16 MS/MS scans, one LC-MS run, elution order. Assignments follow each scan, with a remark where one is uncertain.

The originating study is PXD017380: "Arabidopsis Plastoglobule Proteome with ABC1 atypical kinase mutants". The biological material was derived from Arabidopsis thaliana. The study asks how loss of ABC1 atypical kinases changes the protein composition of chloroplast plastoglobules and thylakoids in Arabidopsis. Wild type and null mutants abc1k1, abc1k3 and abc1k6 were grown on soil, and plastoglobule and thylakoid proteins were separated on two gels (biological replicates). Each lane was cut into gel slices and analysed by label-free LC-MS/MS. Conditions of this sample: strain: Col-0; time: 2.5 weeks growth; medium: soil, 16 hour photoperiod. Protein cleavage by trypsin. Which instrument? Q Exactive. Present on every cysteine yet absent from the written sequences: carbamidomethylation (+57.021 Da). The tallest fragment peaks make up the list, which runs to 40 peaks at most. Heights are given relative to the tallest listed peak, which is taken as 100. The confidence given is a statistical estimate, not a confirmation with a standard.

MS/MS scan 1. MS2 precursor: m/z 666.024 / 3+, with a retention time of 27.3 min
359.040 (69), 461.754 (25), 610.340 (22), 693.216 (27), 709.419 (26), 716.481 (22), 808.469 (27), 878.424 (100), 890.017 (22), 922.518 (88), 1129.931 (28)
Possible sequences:
1) VERPQVVNPVTENGGSVSK [60%]
Precursor neutral mass: 1995.050 Da
Peak annotations: b8(2+) = 461.754, b5 = 610.340, b7 = 808.469, y9 = 878.424, b8 = 922.518

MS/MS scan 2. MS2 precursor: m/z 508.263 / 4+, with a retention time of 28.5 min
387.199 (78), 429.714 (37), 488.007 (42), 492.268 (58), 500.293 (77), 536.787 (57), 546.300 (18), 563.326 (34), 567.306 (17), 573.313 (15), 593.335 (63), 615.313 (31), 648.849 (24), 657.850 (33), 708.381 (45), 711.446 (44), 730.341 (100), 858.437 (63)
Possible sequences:
1) M(ox)GKPGQTEITLKDDLPDR [90%]
Precursor neutral mass: 2029.023 Da
Peak annotations: y3 = 387.199, y7(2+) = 429.714, y9(2+) = 536.787, y10(2+) = 593.335, y5 = 615.313, y11-H2O(2+) = 648.849, y11(2+) = 657.850, y12(2+) = 708.381, y6 = 730.341, y7 = 858.437

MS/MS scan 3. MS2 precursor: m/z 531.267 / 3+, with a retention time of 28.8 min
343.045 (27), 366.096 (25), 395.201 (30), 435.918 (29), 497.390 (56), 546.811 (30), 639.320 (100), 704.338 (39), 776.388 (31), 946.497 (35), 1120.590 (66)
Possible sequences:
1) ALSESTNLHPFM(ox)TK [90%]
Precursor neutral mass: 1590.779 Da
Peak annotations: y3 = 395.201, y5 = 639.320, y12(2+) = 704.338, y6 = 776.388

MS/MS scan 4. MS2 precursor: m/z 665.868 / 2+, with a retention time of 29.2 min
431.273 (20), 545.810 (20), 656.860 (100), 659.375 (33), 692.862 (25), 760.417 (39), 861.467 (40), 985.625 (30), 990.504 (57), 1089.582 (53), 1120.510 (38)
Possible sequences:
1) QLVETTVEVANK [90%]
Precursor neutral mass: 1329.721 Da
Peak annotations: p-H2O(2+) = 656.860, y6 = 659.375, y7 = 760.417, y8 = 861.467, y9 = 990.504, y10 = 1089.582

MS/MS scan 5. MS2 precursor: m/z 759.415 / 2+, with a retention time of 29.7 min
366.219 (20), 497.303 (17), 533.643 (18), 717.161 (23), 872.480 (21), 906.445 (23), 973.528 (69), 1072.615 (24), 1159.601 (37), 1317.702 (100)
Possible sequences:
1) TVASSVTQQEVQLK [90%]
Precursor neutral mass: 1516.815 Da
Peak annotations: y7 = 872.480, y8 = 973.528, y9 = 1072.615, y12 = 1317.702

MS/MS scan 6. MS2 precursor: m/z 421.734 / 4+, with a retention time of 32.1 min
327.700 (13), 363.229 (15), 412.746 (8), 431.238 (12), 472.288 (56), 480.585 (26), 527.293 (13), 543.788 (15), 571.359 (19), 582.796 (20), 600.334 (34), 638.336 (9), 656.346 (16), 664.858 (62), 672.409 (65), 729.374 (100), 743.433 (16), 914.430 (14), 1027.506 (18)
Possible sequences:
1) IIEEIRQEELHFK [90%]
Precursor neutral mass: 1682.907 Da
Peak annotations: y3 = 431.238, y4-NH3 = 527.293, y8(2+) = 543.788, y9(2+) = 600.334, y5-NH3 = 656.346, y10(2+) = 664.858, y11(2+) = 729.374

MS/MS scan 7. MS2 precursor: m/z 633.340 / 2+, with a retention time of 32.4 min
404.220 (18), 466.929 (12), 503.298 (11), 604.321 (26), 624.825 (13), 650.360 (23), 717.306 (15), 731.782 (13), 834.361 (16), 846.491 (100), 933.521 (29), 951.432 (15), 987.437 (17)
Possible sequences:
1) FGQSPVFVASAR [90%]
Precursor neutral mass: 1264.665 Da
Peak annotations: y4 = 404.220, y5 = 503.298, p-NH3(2+) = 624.825, y6 = 650.360, y8 = 846.491, y9 = 933.521

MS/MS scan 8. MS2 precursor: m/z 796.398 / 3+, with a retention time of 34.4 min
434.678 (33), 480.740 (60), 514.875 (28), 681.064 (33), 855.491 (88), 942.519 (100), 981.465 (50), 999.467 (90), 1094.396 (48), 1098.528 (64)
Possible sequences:
1) M(ox)LHNGTESLVM(ox)EASPQELALGK [60%]
Precursor neutral mass: 2386.172 Da
Peak annotations: b8-H2O(2+) = 434.678, y8 = 855.491, y9 = 942.519, b9-H2O = 981.465, b9 = 999.467, b10 = 1098.528

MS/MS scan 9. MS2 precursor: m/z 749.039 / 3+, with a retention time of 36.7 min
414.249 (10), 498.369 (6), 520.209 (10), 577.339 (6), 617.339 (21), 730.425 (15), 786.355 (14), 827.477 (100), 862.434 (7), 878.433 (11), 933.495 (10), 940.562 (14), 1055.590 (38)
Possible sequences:
1) GLM(ox)SDPQGQM(ox)IDLPIQSNLR [90%]
From protein: DNA-directed RNA polymerase subunit beta'' (rpoC2, P56764)
Taxon: Arabidopsis thaliana
Precursor neutral mass: 2244.095 Da
Peak annotations: b5 = 520.209, y5 = 617.339, y6 = 730.425, y7 = 827.477, y8 = 940.562, y9 = 1055.590

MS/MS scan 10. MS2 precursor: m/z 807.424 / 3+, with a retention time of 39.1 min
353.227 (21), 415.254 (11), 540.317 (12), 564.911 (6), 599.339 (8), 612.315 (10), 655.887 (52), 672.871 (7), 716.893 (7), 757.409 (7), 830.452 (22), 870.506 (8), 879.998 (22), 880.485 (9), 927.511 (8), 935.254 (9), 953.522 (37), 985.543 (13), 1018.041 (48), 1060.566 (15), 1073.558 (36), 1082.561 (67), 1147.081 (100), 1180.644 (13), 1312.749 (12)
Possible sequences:
1) KQEEFVFSDIPERPVPSLFR [90%]
From protein: Puromycin-sensitive aminopeptidase (AXX17_At1g57210, A0A178W810)
Taxon: Arabidopsis thaliana
Precursor neutral mass: 2419.250 Da
Peak annotations: y10(2+) = 599.339, y11(2+) = 655.887, y14(2+) = 830.452, y16(2+) = 953.522, y17(2+) = 1018.041, y18-H2O(2+) = 1073.558, y18(2+) = 1082.561, y10-NH3 = 1180.644

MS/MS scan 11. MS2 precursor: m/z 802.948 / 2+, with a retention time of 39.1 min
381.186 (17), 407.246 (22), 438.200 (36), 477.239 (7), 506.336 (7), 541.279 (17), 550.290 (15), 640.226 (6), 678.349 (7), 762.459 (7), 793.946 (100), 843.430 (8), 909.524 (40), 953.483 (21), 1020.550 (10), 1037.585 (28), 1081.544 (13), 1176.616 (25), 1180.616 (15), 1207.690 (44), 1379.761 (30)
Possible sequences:
1) QPTAGLQFQQVFLK [90%]
Precursor neutral mass: 1603.881 Da
Peak annotations: b5-NH3 = 438.200, y4 = 506.336, y6 = 762.459, p-H2O(2+) = 793.946, b8 = 843.430, y7 = 909.524, b9-H2O = 953.483, y8-NH3 = 1020.550, y8 = 1037.585, b10-H2O = 1081.544, b11-H2O = 1180.616, y10 = 1207.690, y12 = 1379.761

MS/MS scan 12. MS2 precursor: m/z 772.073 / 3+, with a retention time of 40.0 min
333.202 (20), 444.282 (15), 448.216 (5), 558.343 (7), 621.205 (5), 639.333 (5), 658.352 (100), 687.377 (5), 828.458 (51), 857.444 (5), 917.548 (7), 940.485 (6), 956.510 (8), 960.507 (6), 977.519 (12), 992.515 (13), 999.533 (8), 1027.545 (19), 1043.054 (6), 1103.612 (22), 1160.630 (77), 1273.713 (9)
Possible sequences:
1) MVVSELKEELEAQGLPIDGTR [90%]
Precursor neutral mass: 2313.197 Da
Peak annotations: y4 = 448.216, y6 = 658.352, y8 = 828.458, y17-H2O(2+) = 940.485, y9 = 956.510, y10 = 1027.545
Another precursor seems to contribute: VGLIGGEFIVNPTVK, 2+, precursor 771.95. Ions: y4 = 444.282, y8 = 917.548, y10 = 1103.612, y11 = 1160.630, y12 = 1273.713

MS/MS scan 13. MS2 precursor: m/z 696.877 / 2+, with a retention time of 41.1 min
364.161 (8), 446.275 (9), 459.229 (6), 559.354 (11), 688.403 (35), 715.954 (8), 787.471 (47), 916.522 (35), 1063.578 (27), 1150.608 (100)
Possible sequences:
1) LESFEVELASLR [99%]
Precursor neutral mass: 1391.739 Da
Peak annotations: y4 = 446.275, b4-H2O = 459.229, y5 = 559.354, y6 = 688.403, y7 = 787.471, y8 = 916.522, y9 = 1063.578, y10 = 1150.608

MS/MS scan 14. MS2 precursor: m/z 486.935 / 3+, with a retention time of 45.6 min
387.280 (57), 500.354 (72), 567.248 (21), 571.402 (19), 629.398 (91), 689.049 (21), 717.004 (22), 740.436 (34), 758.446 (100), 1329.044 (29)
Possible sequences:
1) DNLATSVEELVLR [90%]
From protein: Protein translocase subunit SECA1, chloroplastic (SECA1, Q9SYI0)
Taxon: Arabidopsis thaliana
Precursor neutral mass: 1457.783 Da
Peak annotations: y4 = 500.354, y5 = 629.398, y6-H2O = 740.436, y6 = 758.446

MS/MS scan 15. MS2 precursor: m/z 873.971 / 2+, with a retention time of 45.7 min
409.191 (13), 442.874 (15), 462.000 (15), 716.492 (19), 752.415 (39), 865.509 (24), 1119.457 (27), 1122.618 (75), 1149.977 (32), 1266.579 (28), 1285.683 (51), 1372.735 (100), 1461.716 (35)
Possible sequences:
1) GFAVSYGSLIGFLPYR [90%]
Precursor neutral mass: 1745.927 Da
Peak annotations: y6 = 752.415, y7 = 865.509, y10 = 1122.618, y11 = 1285.683, y12 = 1372.735

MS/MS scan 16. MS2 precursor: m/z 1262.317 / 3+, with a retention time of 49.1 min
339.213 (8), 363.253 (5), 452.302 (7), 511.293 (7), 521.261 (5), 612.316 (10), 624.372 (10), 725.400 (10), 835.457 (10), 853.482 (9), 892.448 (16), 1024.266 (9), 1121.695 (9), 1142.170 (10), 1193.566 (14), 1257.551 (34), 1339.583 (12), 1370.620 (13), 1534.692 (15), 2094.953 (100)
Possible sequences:
1) TAPLGAISAAPWGSALILPISYTYIAM(ox)M(ox)GSGGLTDASK [60%]
Precursor neutral mass: 3783.929 Da
Peak annotations: b6 = 511.293, y5 = 521.261, int PWGSAL = 612.316, b7 = 624.372, b10-H2O = 835.457, b10 = 853.482, y10 = 892.448, y13 = 1257.551, y14 = 1370.620, y20 = 2094.953